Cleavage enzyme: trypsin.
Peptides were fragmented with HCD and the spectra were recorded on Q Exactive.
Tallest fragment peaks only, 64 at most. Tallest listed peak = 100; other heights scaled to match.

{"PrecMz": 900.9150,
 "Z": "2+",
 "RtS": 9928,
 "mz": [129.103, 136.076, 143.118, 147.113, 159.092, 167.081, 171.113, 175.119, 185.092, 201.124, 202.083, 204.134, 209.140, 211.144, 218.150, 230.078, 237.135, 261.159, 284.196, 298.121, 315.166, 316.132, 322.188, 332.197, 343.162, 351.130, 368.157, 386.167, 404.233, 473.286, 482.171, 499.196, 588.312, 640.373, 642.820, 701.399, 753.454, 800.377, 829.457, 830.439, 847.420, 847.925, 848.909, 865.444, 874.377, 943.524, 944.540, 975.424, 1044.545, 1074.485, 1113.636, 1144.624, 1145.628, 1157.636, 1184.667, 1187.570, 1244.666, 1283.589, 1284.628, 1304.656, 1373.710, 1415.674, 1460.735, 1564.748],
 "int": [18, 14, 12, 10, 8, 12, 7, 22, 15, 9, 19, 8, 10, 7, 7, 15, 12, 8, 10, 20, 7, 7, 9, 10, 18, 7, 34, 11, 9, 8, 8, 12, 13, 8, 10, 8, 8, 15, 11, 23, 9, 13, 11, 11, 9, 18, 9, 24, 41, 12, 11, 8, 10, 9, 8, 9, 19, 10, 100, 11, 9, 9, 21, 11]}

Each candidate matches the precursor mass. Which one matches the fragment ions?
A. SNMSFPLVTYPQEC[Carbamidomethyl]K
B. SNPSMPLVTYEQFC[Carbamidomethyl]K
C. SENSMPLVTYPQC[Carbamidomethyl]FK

Choice B, SNPSMPLVTYEQFC[Carbamidomethyl]K.

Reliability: 0.90
Peak annotations: y1 147.11 | y6 874.38 | y7 975.42 | y8 1074.49 | y9 1187.57 | y10 1284.63 | y10++ 642.82 | y11 1415.67 | y13++ 800.38 | b2 202.08 | b4 386.17 | y1-H2O 129.10 | b4-H2O 368.16 | b5-H2O 499.20 | int PSM-H2O 298.12 | int PSM 316.13 | immonium Y 136.08